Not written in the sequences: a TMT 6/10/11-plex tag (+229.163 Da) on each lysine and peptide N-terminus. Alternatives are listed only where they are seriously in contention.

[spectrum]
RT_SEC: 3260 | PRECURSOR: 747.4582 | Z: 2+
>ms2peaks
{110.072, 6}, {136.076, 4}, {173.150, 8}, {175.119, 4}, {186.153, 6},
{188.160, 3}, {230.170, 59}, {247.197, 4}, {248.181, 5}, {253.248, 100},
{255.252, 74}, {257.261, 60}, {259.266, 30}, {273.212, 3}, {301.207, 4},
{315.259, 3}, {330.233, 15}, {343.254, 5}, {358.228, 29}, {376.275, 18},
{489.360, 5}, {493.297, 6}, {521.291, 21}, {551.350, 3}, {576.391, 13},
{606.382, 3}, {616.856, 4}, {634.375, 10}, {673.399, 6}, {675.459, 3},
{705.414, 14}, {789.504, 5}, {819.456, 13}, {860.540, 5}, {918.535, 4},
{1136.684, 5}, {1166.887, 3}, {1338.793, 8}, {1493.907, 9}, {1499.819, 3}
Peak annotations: {"imm Y": 136.076, "whole tag": 230.170, "a1": 330.233, "b1": 358.228, "y1": 376.275, "y2": 489.360, "a2": 493.297, "b2": 521.291, "y3": 576.391, "a3": 606.382, "b3": 634.375, "y4": 675.459, "b4": 705.414, "y5": 789.504, "b5": 819.456, "y6": 860.540, "y8": 1136.684, "p": 1493.907}
First choice: QYLANVSLK
Probability correct: 99%
Modifications: only the fixed ones
Formula: C63[13C]8H118N14[15N]2O18
Cleavages seen: 8 of 8
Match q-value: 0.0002
Order not fixed by the main ion series: none

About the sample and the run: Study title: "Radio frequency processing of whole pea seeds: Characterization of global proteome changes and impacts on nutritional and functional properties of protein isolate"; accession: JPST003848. Sample origin: Lathyrus oleraceus subsp. oleraceus. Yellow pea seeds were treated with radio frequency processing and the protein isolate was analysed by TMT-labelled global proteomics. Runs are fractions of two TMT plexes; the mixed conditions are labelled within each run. Digestion protease: trypsin. For these measurements the instrument was Q Exactive.